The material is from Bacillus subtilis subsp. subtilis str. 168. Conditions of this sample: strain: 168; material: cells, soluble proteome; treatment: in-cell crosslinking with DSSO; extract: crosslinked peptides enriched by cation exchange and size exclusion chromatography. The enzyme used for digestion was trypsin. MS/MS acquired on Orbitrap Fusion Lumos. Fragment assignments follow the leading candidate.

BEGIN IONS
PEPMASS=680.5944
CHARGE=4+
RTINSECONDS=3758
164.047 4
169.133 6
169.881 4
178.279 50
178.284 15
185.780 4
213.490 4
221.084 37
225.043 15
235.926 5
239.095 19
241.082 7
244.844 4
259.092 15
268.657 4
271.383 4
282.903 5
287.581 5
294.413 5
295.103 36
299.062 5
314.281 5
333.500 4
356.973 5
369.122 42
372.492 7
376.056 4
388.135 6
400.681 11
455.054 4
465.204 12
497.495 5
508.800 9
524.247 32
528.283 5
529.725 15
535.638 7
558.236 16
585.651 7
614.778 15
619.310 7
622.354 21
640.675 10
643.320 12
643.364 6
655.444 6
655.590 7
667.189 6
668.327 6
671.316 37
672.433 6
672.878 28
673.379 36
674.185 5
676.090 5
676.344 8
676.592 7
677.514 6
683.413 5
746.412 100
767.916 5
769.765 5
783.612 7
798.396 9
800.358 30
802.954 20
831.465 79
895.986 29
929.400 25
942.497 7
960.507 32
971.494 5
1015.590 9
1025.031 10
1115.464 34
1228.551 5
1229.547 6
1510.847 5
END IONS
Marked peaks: 241.08 -> internal EE-H2O, 259.09 -> internal EE, 388.14 -> internal EEE, 400.68 -> b7++, 465.20 -> b8++, 524.25 -> b5, 529.73 -> b9++, 535.64 -> y14+++, 558.24 -> b10++, 614.78 -> b11++, 622.35 -> y11++, 640.68 -> y17+++, 643.32 -> a6, 671.32 -> b6, 672.88 -> y12++, 673.38 -> y12++ iso1, 676.09 -> prec-H2O++++, 676.34 -> prec-NH3++++, 676.59 -> prec-NH3++++ iso1, 746.41 -> y13++, 800.36 -> b7, 802.95 -> y14++, 831.47 -> y15++, 895.99 -> y16++, 929.40 -> b8, 960.51 -> y17++, 1015.59 -> y9, 1025.03 -> y18++, 1115.46 -> b10, 1228.55 -> b11, 1229.55 -> b11 iso1
Candidates, best first:
1. HVTDAFEEEGIFTLDGSNRLDILK [probable, 90%]
Mods: none
Backbone bonds with an ion: 10 of 23
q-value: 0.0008
Protein match: 4-hydroxy-3-methylbut-2-enyl diphosphate reductase (ispH, P54473)
Protein positions: 46-69
Observed mass: 2718.348 Da
Order not shown by the fragments: H1-A5, L14-D15, G16-K24